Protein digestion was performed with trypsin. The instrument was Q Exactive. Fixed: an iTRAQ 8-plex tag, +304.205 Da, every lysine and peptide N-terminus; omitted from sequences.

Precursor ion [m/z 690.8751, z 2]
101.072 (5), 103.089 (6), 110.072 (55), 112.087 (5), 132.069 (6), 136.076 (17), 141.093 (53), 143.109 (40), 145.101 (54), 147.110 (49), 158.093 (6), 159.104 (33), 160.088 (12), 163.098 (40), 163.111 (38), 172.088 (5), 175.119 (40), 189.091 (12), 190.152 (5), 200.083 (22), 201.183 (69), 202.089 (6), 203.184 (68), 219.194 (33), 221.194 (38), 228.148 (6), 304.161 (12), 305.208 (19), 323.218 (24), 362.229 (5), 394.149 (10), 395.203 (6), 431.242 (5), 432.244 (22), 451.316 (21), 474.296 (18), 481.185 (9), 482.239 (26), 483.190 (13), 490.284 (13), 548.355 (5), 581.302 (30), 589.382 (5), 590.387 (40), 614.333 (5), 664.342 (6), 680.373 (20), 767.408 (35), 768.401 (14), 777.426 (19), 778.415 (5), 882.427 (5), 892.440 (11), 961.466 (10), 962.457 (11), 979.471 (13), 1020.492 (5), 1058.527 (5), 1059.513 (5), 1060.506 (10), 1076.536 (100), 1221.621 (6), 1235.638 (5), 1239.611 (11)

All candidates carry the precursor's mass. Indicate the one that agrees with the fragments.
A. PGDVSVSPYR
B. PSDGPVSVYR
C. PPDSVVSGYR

Which one? C, PPDSVVSGYR. For the b and y ions, the match counts are 2 for A, 4 for B and 9 for C.

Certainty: near certain
Matched peaks:
- y1, 175.119
- y7, 767.408
- y5, 581.302
- y4, 482.239
- y6, 680.373
- imm. Y, 136.076
- y9, 979.471
- y9-NH3, 962.457
- y9-H2O, 961.466
- y3, 395.203
- y1-NH3, 158.093
- b3, 614.333
- y8, 882.427
- imm. R-NH3, 112.087